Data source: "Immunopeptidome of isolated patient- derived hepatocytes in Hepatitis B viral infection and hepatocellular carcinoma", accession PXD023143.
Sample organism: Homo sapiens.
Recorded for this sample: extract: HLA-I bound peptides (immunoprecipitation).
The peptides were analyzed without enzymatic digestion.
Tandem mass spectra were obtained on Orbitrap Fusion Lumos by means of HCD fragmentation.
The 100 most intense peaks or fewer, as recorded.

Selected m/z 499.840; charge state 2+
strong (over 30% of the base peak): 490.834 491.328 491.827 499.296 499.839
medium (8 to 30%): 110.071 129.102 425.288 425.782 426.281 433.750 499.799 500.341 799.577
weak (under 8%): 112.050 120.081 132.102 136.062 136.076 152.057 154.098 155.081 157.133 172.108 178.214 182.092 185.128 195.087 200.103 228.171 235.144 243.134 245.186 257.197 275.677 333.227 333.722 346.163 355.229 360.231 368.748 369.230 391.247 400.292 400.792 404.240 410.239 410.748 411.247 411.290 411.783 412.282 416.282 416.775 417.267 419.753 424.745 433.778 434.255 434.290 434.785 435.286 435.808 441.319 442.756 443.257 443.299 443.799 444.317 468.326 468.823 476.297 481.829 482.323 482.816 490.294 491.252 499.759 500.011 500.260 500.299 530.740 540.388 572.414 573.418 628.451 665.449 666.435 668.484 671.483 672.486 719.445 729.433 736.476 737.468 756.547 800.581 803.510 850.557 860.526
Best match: QAKVKKALL
How sure: very strong, 99%
Elemental formula: C46H87N13O11
Matched intensity: 58%
Cleavages seen: 7 of 8
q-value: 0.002
Observed mass: 997.665 Da
Stretches of unproven order: K6-A7
Fragment annotation: 132.102 is y1 | 245.186 is y2 | 444.317 is y4 | 572.414 is y5 | 671.483 is y6 | 799.577 is y7 | 400.292 is y7++ | 435.808 is y8++ | 200.103 is b2 | 434.290 is b8++ | 182.092 is b2-H2O | 410.239 is b4-NH3 | 665.449 is b6-H2O | 666.435 is b6-NH3 | 333.227 is b6-H2O++ | 333.722 is b6-NH3++ | 736.476 is b7-H2O | 737.468 is b7-NH3 | 368.748 is b7-H2O++ | 850.557 is b8-NH3 | 425.288 is b8-H2O++ | 425.782 is b8-NH3++ | 172.108 is a2 | 490.834 is parent-H2O++ | 491.328 is parent-NH3++ | 499.839 is parent++ | 157.133 is int AL-CO | 185.128 is int AL | 228.171 is int KV | 257.197 is int KK | 441.319 is int KKAL | 400.792 is y7++ iso1 | 426.281 is b8-NH3++ iso1 | 491.827 is parent-NH3++ iso1 | 573.418 is y5 iso1 | 672.486 is y6 iso1 | 800.581 is y7 iso1